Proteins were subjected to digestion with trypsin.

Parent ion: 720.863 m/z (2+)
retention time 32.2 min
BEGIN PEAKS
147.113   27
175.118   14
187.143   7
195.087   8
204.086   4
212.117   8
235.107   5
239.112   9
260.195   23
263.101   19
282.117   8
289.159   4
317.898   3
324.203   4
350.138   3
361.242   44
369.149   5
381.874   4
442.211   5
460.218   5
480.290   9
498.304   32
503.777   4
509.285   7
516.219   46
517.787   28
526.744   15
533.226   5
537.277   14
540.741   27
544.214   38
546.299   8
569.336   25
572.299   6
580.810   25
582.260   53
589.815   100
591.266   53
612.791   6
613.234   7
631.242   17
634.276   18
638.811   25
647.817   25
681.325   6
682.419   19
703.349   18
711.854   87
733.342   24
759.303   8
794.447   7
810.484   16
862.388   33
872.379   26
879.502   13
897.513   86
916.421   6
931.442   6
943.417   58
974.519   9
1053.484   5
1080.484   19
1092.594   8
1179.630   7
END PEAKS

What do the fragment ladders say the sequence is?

For the precursor at m/z 720.863 in charge state 2+, the neutral mass is 1439.711 Da.

y series, C-terminal residue first, counted from water plus a proton (19.018):
y1 147.113: +128.095 = K
y2 260.195: +113.082 = L/I
y3 361.242: +101.047 = T
y4 498.304: +137.062 = H
y5 569.336: +71.032 = A
y6 682.419: +113.083 = L/I
y7 810.484: +128.065 = Q
y8 897.513: +87.029 = S
Delta (MH+ - last y): 543.21 = a stretch of undetermined residues

b ladder as read from the N-terminus, with a proton (1.007) as the base:
b2 263.101: +262.094 = a gap that may be D + F, or M + M (this step gives no order)
b3 350.138: +87.037 = S
b5 544.214: +194.076 = a gap that may be G + H (this step gives no order)
b6 631.242: +87.028 = S
b7 759.303: +128.061 = Q
b8 872.379: +113.076 = L/I
b9 943.417: +71.038 = A
b10 1080.484: +137.067 = H
What is left from the last b ion to MH+ less water: 342.22 = a stretch of undetermined residues

Reading, N- to C-terminus: <262.094>S<194.076>SQLAHTLK (unresolved stretches are given as masses). Mass does not tell L from I, so L stands for either.

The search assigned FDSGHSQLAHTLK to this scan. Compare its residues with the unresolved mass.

The gap of 262.094 is FD, calculated 262.095.
The gap of 194.076 is GH, calculated 194.080.
Total: 1439.716 Da calculated, 1439.711 Da from the precursor.

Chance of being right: 99%
Peak assignments: 147.113 (y1); 260.195 (y2); 361.242 (y3); 498.304 (y4); 569.336 (y5); 682.419 (y6); 810.484 (y7); 897.513 (y8); 517.787 (y9++); 546.299 (y10++); 589.815 (y11++); 263.101 (b2); 350.138 (b3); 544.214 (b5); 631.242 (b6); 759.303 (b7); 872.379 (b8); 943.417 (b9); 1080.484 (b10); 540.741 (b10++); 591.266 (b11++); 647.817 (b12++); 480.290 (y4-H2O); 879.502 (y8-H2O); 509.285 (y9-NH3++); 580.810 (y11-H2O++); 613.234 (b6-H2O); 582.260 (b11-H2O++); 638.811 (b12-H2O++); 235.107 (a2); 516.219 (a5); 711.854 (precursor-H2O++); 195.087 (int GH); 239.112 (int HT); 282.117 (int SGH); 369.149 (int SGHS)
Probably co-isolated: MGDSSVEVTDENR [z=2] - 175.118 (y1); 289.159 (y2); 533.226 (y4); 634.276 (y5); 733.342 (y6); 862.388 (y7)